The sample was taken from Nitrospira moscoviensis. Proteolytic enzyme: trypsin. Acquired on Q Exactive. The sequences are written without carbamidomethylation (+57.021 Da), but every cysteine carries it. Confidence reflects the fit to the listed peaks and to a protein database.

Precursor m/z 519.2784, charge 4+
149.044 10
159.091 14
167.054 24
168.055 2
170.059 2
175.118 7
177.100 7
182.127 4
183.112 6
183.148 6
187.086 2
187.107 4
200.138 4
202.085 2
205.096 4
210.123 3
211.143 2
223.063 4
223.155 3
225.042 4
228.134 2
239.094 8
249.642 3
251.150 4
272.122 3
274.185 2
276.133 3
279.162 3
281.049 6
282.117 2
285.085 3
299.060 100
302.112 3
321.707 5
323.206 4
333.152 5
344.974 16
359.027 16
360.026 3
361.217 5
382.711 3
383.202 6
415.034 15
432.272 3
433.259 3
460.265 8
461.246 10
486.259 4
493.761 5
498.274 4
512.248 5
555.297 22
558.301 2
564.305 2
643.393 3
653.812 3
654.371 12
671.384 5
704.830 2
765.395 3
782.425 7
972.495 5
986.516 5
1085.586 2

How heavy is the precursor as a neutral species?
It is 2073.084 Da, since (m/z − 1.00728) × 4 gives that value.

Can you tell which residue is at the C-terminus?
Arginine, R.

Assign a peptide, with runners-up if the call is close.
QVLHPLWDVGFQVGHSVR
ID confidence: 0.99

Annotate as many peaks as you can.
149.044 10 ?
159.091 14 Imm-W
167.054 24 ?
168.055 2 ?
170.059 2 ?
175.118 7 y1
177.100 7 ?
182.127 4 ?
183.112 6 ?
183.148 6 ?
187.086 2 ?
187.107 4 ?
200.138 4 a2
202.085 2 ?
205.096 4 ?
210.123 3 b2-H2O
211.143 2 ?
223.063 4 ?
223.155 3 ?
225.042 4 ?
228.134 2 b2
239.094 8 ?
249.642 3 y4(2+)
251.150 4 ?
272.122 3 internal DVG
274.185 2 y2
276.133 3 ?
279.162 3 b5-H2O(2+)
281.049 6 ?
282.117 2 internal GHS
285.085 3 ?
299.060 100 ?
302.112 3 ?
321.707 5 ?
323.206 4 b3-H2O
333.152 5 ?
344.974 16 ?
359.027 16 ?
360.026 3 ?
361.217 5 y3
382.711 3 y7-H2O(2+)
383.202 6 y7-NH3(2+)
415.034 15 ?
432.272 3 ?
433.259 3 ?
460.265 8 b4-H2O
461.246 10 b4-NH3
486.259 4 b8-H2O(2+)
493.761 5 y9(2+)
498.274 4 y4
512.248 5 internal PLWD
555.297 22 y5
558.301 2 b5-NH3
564.305 2 b10-H2O(2+)
643.393 3 ?
653.812 3 ?
654.371 12 y6
671.384 5 b6-NH3
704.830 2 ?
765.395 3 y7-NH3
782.425 7 y7
972.495 5 b8-NH3
986.516 5 y9
1085.586 2 y10

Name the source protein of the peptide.
Bifunctional uridylyltransferase/uridylyl-removing enzyme (glnD, A0A0K2GAR8), residues 115 to 132.